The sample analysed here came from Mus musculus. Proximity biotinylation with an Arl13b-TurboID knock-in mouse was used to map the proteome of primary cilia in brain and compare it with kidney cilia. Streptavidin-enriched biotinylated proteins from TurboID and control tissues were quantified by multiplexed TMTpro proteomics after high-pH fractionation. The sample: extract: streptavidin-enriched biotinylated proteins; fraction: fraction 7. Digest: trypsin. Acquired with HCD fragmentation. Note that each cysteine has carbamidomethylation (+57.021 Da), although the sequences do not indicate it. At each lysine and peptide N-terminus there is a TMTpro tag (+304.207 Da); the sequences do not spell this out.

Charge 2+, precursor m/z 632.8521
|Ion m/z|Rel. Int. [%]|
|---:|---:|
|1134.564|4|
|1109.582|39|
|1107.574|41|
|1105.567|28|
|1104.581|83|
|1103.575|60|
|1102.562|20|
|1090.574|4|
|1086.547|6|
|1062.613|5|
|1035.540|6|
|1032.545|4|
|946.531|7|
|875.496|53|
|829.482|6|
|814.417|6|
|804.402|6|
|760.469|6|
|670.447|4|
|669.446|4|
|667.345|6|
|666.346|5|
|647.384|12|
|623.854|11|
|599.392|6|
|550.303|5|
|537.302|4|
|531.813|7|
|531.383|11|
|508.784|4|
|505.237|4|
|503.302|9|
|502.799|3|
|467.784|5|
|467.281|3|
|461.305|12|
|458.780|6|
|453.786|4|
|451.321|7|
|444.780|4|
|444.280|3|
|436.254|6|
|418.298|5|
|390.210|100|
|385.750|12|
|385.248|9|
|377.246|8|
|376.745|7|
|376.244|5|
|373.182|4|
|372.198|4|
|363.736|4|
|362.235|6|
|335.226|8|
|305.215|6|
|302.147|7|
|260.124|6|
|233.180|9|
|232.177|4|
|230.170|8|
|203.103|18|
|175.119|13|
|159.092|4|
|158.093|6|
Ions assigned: y1 175.119 | y4 390.210 | y5 505.237 | y7 804.402 | b1 362.235 | b2 461.305 | b3 647.384 | b4 760.469 | b5 875.496 | b6 946.531 | y1-NH3 158.093 | y3-NH3 302.147 | y4-H2O 372.198 | y4-NH3 373.182 | imm. W 159.092 | whole tag 305.215
Call: GVWIDAGSR (0.99)
PTMs: only the fixed ones
Formula: C50[13C]7H90N14[15N]2O16
Monoisotopic mass: 1263.6896 Da
Precursor mass error: +0.0 ppm
Matched intensity: 32%
Cleavages seen: 7 of 8
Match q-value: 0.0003
From protein: Cytochrome b-c1 complex subunit 1, mitochondrial (Uqcrc1, Q9CZ13)
Position in protein: 72-80
Organism: Mus musculus
Precursor neutral mass: 1263.690 Da
Specificity: one end was not made by the enzyme